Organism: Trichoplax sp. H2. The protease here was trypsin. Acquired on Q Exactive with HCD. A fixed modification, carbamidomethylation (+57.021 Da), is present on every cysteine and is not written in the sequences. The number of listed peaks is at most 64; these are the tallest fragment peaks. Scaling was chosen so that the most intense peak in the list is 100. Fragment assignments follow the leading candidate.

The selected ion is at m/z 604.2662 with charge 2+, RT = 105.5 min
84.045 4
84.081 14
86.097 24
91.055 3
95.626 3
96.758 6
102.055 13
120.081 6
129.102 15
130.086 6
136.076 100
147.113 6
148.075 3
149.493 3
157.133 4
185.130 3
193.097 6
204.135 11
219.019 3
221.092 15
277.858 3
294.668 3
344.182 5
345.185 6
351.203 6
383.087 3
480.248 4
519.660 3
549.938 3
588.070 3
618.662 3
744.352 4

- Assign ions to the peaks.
  - y1, 147.113
- y2, 204.135
- y3, 351.203
- y4, 480.248
- y6, 744.352
- b2, 221.092
- y1-H2O, 129.102
- y1-NH3, 130.086
- a2, 193.097
- E-H2O immonium, 84.045
- K-NH3 immonium, 84.081
- E immonium, 102.055
- F immonium, 120.081
- Y immonium, 136.076

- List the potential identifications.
  YGENTYEFGK
Estimated probability: 99%

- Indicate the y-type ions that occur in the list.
  y1, y2, y3, y4 and y6.

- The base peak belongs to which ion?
  m/z 136.076 is due to Y immonium, that is, the immonium ion of tyrosine.